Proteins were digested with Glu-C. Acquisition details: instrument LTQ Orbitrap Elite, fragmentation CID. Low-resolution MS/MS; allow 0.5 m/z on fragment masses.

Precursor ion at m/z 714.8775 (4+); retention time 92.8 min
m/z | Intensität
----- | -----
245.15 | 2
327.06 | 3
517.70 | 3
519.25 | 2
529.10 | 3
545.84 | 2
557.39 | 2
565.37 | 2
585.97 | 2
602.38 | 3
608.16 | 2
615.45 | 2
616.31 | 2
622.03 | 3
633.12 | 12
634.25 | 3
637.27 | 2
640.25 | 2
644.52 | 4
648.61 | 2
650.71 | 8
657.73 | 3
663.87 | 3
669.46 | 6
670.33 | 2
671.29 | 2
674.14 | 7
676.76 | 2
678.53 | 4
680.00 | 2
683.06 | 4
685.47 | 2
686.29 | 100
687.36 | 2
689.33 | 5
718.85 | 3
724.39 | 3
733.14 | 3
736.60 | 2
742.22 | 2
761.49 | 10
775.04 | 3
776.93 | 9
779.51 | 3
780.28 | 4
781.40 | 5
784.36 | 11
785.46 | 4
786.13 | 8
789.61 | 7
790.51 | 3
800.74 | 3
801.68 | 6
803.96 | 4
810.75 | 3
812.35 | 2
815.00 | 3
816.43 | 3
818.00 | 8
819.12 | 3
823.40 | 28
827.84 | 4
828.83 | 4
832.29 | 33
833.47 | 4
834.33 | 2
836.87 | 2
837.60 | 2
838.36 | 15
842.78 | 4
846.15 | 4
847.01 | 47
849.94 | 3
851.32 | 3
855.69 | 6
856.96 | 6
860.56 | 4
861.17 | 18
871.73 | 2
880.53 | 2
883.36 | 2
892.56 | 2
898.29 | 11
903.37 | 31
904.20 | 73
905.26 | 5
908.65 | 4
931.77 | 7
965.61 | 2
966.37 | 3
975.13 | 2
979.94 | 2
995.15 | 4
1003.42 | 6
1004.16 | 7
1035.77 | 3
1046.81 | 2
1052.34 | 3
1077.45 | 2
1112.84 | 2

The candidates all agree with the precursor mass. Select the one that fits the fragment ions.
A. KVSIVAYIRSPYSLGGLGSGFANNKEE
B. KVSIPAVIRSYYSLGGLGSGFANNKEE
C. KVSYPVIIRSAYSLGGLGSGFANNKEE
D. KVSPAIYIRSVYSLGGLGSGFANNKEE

Which one? C, KVSYPVIIRSAYSLGGLGSGFANNKEE. Number of matched b and y ions: 31 for A, 29 for B, 33 for C and 29 for D.

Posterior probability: 99%
Assignments: 519.25 [y4], 633.12 [y5], 634.25 [y5 M+1], 686.29 [y6-H2O], 761.49 [y22+++], 818.00 [b15++], 838.36 [b16-NH3++], 851.32 [y7], 861.17 [b25+++], 903.37 [b17++], 904.20 [b26+++]